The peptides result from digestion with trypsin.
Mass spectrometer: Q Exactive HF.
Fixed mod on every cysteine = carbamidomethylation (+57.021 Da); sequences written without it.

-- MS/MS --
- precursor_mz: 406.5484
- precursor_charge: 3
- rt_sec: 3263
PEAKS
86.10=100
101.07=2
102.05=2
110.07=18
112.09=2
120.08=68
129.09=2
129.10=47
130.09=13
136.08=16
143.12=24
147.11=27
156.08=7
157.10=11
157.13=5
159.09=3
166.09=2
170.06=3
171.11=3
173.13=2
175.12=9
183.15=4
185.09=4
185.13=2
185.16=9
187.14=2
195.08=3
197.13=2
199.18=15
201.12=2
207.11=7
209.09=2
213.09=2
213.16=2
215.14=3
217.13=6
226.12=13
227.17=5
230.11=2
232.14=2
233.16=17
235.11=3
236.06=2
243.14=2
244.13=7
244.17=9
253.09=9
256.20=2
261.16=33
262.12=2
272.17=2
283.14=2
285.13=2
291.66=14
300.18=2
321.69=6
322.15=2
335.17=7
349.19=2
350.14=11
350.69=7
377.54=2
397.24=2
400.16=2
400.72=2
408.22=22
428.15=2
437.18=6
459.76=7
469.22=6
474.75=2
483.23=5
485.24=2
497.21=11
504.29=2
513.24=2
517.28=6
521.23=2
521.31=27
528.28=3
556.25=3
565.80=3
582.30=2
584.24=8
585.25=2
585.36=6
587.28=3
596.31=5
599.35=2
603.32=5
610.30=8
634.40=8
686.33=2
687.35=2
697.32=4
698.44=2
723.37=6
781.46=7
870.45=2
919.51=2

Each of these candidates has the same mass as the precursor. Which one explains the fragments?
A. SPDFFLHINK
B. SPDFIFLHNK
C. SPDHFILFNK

Select C (SPDHFILFNK). Count of matched b and y ions: 6 for A, 6 for B and 13 for C.

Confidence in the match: near certain, 99%
Assigned peaks:
m/z 86.10: imm. L/I
m/z 110.07: imm. H
m/z 120.08: imm. F
m/z 129.10: y1-H2O
m/z 130.09: y1-NH3
m/z 147.11: y1
m/z 157.10: a2
m/z 185.09: b2
m/z 199.18: internal IL-CO
m/z 213.09: internal PD
m/z 227.17: internal IL
m/z 244.13: y2-NH3
m/z 253.09: internal DH
m/z 261.16: y2
m/z 262.12: internal FN
m/z 285.13: internal HF
m/z 350.14: internal PDH
m/z 377.54: y9 3+
m/z 400.16: internal DHF
m/z 408.22: y3
m/z 437.18: b4
m/z 459.76: y7 2+
m/z 497.21: internal PDHF
m/z 504.29: y4-NH3
m/z 513.24: internal DHFI
m/z 517.28: y8 2+
m/z 521.31: y4
m/z 556.25: a5
m/z 565.80: y9 2+
m/z 584.24: b5
m/z 634.40: y5
m/z 697.32: b6
m/z 781.46: y6